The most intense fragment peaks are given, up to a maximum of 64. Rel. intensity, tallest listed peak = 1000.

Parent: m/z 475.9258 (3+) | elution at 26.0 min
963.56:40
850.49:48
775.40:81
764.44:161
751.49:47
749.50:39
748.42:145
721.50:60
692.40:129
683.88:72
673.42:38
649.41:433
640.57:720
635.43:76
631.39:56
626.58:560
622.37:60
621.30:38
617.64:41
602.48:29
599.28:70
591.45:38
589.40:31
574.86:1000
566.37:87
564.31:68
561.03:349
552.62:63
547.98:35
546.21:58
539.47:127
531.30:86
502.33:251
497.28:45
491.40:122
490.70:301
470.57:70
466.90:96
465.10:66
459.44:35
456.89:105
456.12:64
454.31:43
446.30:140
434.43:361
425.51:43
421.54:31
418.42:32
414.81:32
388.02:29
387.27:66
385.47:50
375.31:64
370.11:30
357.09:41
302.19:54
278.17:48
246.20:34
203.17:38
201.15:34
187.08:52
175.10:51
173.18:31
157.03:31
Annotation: {"y2 +MK": 278.17, "y4 +PA": 446.30, "y7++ +VDL": 387.27, "b4": 497.28, "b7++ +RVD": 434.43, "b8++ +L": 490.70, "b9++ +P": 539.47, "b10++ +A": 574.86, "b11++ +M": 640.57}
Sequence: RPQDRVDLPAMK
Chance of being right: 99%
Mods: none | Molecular formula: C60H104N20O18S | Precursor mass error: -0.2 ppm | Bonds covered: 7 of 11 | Observed mass: 1424.756 Da | Order taken from the database: R1-D4, V6-D7

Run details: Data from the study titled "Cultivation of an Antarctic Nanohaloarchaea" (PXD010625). Sample details: run type: fraction series; organism: Candidatus Nanohaloarchaeum antarcticus with Halorubrum lacusprofundi (enrichment co-culture); material: cells (whole cell protein extract); extract: SDS-PAGE gel slice, in-gel trypsin digest; fraction: gel slice 175-315 kDa. For digestion, trypsin was used. Measured on Orbitrap Fusion Lumos. Expect fragment mass errors of up to 0.5 m/z.